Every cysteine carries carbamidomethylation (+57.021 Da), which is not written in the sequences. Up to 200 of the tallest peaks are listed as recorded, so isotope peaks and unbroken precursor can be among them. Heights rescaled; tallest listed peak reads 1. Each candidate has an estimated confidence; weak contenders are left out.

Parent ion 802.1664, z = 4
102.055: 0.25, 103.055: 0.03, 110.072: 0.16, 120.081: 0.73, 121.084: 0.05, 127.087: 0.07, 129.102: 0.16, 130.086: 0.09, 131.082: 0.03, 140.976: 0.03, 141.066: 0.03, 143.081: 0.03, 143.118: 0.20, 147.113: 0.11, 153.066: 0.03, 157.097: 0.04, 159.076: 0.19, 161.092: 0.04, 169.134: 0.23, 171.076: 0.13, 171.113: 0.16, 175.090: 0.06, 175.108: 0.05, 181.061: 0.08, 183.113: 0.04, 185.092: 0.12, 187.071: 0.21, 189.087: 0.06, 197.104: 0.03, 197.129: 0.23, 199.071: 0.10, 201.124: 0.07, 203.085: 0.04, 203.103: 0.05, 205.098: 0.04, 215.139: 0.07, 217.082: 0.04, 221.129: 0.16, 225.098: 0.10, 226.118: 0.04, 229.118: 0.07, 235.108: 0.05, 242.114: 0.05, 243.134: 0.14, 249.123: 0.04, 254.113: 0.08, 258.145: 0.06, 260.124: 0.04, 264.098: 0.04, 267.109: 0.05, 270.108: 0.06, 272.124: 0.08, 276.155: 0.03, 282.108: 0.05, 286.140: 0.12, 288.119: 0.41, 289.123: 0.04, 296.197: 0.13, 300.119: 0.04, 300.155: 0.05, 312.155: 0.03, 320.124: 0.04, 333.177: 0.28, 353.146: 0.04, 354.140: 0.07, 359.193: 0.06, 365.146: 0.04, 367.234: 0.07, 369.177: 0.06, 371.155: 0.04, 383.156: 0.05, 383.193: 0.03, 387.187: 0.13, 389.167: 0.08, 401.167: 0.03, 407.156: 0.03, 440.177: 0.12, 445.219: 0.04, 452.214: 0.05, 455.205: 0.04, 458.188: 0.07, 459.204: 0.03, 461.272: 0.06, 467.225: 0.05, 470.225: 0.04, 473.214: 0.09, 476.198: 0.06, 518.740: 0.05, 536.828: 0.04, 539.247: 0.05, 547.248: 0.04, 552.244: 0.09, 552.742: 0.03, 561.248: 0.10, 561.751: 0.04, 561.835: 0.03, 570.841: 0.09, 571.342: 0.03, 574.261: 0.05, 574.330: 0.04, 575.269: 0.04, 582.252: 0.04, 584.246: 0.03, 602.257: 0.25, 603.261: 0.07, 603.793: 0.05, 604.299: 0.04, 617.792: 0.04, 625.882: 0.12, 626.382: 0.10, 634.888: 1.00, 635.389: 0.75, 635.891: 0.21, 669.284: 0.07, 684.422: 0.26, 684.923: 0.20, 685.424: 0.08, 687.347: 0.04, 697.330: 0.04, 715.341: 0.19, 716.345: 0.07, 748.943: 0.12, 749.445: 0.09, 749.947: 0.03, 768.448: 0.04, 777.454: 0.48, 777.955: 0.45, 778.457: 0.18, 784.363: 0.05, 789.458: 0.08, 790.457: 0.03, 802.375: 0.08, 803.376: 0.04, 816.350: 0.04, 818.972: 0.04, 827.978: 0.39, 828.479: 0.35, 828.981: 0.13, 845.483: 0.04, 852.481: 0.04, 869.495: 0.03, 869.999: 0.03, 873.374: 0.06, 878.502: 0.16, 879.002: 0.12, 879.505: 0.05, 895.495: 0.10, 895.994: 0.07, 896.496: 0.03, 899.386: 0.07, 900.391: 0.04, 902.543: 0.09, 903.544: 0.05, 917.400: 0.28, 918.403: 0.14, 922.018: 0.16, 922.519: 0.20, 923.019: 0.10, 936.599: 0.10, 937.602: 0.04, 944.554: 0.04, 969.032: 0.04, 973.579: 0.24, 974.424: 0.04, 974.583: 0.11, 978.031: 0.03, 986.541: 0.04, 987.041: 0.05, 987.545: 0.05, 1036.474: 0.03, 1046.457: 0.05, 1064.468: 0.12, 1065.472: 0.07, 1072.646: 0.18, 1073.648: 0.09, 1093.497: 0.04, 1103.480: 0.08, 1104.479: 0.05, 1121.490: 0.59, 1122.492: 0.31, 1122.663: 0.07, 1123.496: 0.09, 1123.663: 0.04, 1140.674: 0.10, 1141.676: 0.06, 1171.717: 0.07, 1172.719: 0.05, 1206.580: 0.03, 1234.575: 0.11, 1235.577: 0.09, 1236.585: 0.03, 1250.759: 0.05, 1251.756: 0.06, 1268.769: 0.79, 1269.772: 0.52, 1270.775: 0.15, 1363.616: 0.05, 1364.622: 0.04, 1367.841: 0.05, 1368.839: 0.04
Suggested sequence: TFSHELSDFGLESTTGEVPVVAIRTAKGEK
Est. probability: 99%
Calculated mass: 3204.6303 Da
Precursor mass error: +1.9 ppm
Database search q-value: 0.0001
From protein: Protein disulfide-isomerase A3 (Pdia3, P27773)
Protein positions: 306-335
Species: Mus musculus
Precursor neutral mass: 3204.636 Da
Marked peaks: y12^2 634.888, y12 1268.769, y12^2 isotope 635.389, F immonium 120.081, b10 1121.490, y12 isotope 1269.772, y15^2 777.454, y15^2 isotope 777.955, internal TGE 288.119, y16^2 827.978, y16^2 isotope 828.479, b10 isotope 1122.492, b8 917.400, y3 333.177, y13^2 684.422, E immonium 102.055, b5 602.257, y9 973.579, internal VP 197.129, internal VP-28 169.134, internal GE 187.071, y12^2 2nd isotope 635.891, internal GL-28 143.118, y13^2 isotope 684.923, y18^2 isotope 922.519, internal TG 159.076, b6 715.341, y10 1072.646, y15^2 2nd isotope 778.457, y17^2 878.502, H immonium 110.072, y18^2 922.018, a2 221.129, internal GL 171.113, y1-18 129.102, y12 2nd isotope 1270.775, internal EL 243.134, b8 isotope 918.403, internal ST-18 171.076, y16^2 2nd isotope 828.981, internal GLES 387.187, internal VPV 296.197, y17^2 isotope 879.002, b9 1064.468, y14^2 748.943, internal TT-18 185.092, internal GEV 286.140, y12-18^2 625.882, b11 1234.575, y9 isotope 974.583, y1 147.113, internal ES-18 199.071, y12-18^2 isotope 626.382, y18^2 2nd isotope 923.019, b10^2 561.248, internal SH 225.098, y1-17 130.086, y8 902.543, b4 473.214, b10 2nd isotope 1123.496, y14^2 isotope 749.445, b10-18^2 552.244, b11 isotope 1235.577, y10 isotope 1073.648, b10-18 1103.480, internal TTGE 389.167, y7 789.458, y13^2 2nd isotope 685.424, internal EL-28 215.139, b9 isotope 1065.472, b5 isotope 603.261, internal SHE 354.140, y11 1171.717, b8-18 899.386, internal EV 229.118, internal PVVA 367.234, b6 isotope 716.345, internal LS 201.124, internal TGE-18 270.108, y2-18 258.145, internal ST 189.087, y12-18 isotope 1251.756, y4 461.272, y19^2 2nd isotope 987.545, b12 1363.616, internal TT 203.103, y19^2 isotope 987.041, internal FS 235.108, internal TTG-18 242.114, internal HE 267.109, internal GLE 300.155, internal SHEL 467.225, a5 574.261, F immonium isotope 121.084, b7-18 784.363, y13 1367.841, internal TT-28 175.108, y17^2 2nd isotope 879.505, y12-18 1250.759, b9-18 1046.457, b10-18 isotope 1104.479, y8 isotope 903.544, y11 isotope 1172.719, b2 249.123, internal TTG 260.124, b6-18 697.330, a4 445.219, internal TGE isotope 289.123, y15-18^2 768.448, y10^2 536.828, b10^2 isotope 561.751, internal ES 217.082, y16-18^2 818.972, a10 1093.497, b4-18 455.205, internal LS-18 183.113, internal ST-28 161.092, internal FG 205.098, internal DFG 320.124, a5 isotope 575.269, y19^2 986.541, b12 isotope 1364.622, y13 isotope 1368.839, b8-18 isotope 900.391, b11^2 617.792, a6 687.347, b8^2 459.204, internal TG-18 141.066, b11 2nd isotope 1236.585, y19-17^2 978.031, b5-18 584.246, a9 1036.474, a11 1206.580, internal TG-28 131.082, y7 isotope 790.457, internal GEVP 383.193, y14^2 2nd isotope 749.947, internal SH-28 197.104, y2 276.155, internal SDFG 407.156, y17-18^2 isotope 869.999, y17-18^2 869.495, b10-18^2 isotope 552.742

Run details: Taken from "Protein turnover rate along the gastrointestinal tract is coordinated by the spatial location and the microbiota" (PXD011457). The sample analysed here came from Mus musculus. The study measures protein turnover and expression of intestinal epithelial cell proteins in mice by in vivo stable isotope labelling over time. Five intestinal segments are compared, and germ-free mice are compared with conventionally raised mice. Sample conditions: fraction: SAX fraction pH 3. Proteins were proteolysed with trypsin. For these spectra the fragmentation method was HCD.